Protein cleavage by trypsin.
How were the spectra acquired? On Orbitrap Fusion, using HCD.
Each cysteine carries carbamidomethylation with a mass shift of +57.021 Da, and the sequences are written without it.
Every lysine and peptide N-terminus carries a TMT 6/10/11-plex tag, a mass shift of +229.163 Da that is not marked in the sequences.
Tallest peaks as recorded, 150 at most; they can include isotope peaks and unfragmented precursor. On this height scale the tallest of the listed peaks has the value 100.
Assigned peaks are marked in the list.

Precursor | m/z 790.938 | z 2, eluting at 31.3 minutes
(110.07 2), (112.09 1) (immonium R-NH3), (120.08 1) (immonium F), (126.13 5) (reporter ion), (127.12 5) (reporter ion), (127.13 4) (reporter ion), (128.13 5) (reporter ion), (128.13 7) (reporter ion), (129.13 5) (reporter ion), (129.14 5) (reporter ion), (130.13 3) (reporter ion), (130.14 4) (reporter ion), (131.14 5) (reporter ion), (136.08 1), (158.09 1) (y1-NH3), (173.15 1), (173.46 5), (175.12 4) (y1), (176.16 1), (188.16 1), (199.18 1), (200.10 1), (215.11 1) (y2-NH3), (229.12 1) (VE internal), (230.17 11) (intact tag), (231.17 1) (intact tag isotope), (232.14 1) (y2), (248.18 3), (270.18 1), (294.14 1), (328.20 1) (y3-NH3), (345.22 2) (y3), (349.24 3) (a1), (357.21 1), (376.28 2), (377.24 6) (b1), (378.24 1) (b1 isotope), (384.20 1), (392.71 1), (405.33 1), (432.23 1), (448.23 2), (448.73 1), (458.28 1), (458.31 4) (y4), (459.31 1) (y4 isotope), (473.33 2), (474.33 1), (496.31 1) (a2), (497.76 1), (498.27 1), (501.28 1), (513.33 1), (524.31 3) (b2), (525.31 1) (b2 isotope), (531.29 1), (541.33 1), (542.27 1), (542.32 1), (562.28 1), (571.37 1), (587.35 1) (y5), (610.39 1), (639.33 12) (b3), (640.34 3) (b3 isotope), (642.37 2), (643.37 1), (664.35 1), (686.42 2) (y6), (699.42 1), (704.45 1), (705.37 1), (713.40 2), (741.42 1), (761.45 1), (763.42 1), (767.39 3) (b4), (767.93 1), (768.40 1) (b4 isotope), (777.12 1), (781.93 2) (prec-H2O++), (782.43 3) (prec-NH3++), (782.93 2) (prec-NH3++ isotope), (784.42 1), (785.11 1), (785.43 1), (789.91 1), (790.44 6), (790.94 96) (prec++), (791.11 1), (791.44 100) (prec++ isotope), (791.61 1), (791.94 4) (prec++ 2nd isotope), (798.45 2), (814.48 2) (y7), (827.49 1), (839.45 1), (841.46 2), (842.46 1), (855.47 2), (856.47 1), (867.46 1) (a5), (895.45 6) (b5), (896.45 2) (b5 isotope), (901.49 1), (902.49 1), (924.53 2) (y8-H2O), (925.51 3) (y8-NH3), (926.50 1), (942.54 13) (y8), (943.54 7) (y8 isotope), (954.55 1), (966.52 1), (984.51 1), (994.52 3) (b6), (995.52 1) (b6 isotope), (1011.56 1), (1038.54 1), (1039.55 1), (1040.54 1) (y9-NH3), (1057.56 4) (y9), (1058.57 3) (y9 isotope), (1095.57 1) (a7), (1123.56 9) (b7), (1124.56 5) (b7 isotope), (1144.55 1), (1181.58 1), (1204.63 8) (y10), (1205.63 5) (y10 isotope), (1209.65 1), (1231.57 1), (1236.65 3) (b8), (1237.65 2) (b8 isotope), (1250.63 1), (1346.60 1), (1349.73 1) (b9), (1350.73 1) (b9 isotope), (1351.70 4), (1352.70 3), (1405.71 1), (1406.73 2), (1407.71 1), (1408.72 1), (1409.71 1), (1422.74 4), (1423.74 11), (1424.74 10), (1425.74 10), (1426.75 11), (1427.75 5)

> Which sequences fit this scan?
FFN[+0.9840]QQVEILGR (very high)

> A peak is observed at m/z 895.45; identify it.
Ion: b5. m/z: 895.45. Corresponds to the first 5 residues (FFNQQ), charge 1+.

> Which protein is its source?
Zona pellucida-binding protein 1 (ZPBP, Q9BS86), residues 269 to 279.

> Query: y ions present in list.
y1, y2, y3, y4, y5, y6, y7, y8, y9 and y10.